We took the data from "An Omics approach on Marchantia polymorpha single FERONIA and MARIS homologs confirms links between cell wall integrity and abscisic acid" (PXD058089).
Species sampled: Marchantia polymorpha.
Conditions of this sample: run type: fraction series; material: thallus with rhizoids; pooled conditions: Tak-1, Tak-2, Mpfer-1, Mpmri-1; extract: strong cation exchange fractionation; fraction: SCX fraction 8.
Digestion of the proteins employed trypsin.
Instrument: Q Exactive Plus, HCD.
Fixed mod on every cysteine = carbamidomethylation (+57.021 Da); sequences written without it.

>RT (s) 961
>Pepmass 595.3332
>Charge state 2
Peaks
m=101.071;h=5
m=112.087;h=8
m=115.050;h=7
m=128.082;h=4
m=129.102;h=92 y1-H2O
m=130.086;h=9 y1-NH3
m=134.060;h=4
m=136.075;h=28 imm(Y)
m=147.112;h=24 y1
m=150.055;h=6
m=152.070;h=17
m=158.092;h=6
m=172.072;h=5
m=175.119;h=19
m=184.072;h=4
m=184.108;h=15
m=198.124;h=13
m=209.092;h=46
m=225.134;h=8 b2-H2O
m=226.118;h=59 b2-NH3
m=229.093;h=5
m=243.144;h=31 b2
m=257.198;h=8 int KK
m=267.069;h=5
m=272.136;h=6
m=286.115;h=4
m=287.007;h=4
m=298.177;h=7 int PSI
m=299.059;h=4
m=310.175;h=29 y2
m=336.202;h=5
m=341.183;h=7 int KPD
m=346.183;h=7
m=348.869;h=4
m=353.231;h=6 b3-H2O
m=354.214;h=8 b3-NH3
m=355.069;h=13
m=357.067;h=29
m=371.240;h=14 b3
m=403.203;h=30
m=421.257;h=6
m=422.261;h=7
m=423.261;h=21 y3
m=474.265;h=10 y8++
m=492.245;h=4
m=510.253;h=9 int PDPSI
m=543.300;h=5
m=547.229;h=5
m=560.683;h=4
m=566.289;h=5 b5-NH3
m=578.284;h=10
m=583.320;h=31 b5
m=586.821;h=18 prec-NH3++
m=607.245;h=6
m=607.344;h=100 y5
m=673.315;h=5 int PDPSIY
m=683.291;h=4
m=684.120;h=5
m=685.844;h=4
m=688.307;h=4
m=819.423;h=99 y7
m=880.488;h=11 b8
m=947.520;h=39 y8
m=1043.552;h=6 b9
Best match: NKKPDPSIYK (0.99)
Modified residues: none
Calculated mass: 1188.6503 Da
Mass error: +1.3 ppm
Bond coverage: 6 of 9
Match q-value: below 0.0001